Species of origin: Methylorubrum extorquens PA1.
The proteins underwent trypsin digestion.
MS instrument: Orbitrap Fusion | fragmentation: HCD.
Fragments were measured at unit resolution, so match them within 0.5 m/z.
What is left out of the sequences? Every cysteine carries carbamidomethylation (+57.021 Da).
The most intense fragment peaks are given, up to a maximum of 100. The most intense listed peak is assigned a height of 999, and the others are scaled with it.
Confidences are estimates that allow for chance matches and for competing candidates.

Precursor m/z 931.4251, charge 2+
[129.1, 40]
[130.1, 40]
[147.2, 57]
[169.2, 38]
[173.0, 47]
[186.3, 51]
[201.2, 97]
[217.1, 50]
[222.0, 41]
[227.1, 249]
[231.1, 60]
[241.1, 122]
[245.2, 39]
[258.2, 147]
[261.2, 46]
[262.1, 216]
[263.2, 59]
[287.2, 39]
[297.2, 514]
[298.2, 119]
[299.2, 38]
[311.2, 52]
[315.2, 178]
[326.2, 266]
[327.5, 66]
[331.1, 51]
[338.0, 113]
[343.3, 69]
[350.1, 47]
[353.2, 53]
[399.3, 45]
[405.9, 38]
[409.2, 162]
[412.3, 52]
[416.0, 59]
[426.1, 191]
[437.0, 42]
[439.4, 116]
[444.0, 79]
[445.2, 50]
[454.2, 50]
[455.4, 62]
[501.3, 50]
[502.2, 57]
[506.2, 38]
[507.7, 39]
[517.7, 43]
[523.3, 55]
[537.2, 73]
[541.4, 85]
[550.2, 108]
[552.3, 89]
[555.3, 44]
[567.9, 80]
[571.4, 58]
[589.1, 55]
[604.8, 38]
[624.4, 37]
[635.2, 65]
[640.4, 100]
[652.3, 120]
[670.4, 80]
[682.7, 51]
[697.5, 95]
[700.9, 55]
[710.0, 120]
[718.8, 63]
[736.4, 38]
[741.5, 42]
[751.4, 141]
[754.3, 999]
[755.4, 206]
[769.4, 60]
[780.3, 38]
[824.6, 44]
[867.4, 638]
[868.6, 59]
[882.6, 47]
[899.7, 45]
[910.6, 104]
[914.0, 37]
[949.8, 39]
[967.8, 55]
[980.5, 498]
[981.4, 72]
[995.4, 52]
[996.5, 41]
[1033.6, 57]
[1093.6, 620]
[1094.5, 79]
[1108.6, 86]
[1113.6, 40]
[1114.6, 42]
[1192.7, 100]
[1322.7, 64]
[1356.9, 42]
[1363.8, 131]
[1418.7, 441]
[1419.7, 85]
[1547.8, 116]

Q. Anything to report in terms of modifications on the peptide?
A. Modifications to report: none.

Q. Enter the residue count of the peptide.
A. The peptide is 16 residues long.

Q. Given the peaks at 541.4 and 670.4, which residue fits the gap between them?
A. Gap: 129.0 | Match: glutamate (E) | Residue mass: 129.0

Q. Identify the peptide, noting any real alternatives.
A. EGQEPEVLLIGCCDSR
Assignment confidence: secure
Close rivals: -

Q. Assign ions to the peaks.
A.
169.2  b2-H2O
245.2  y2-NH3
262.1  y2
287.2  a3
297.2  b3-H2O
315.2  b3
426.1  b4-H2O
523.3  b5-H2O
537.2  y4
541.4  b5
652.3  b6-H2O
670.4  b6
697.5  y5
710.0  y12^2
751.4  b7-H2O
754.3  y6
755.4  y6 13C
769.4  b7
867.4  y7
868.6  y7 13C
980.5  y8
981.4  y8 13C
1093.6  y9
1094.5  y9 13C
1108.6  b10
1192.7  y10
1418.7  y12
1419.7  y12 13C
1547.8  y13

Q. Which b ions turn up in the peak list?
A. b3, b5, b6, b7 and b10.

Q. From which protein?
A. Carbonic anhydrase (BK022_14205, A0A1S1P8B6), residues 31 to 46 (not unique: other genes encoding it, 1).

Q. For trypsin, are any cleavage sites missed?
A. Zero missed sites.

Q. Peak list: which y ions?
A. y2, y4, y5, y6, y7, y8, y9, y10, y12 and y13.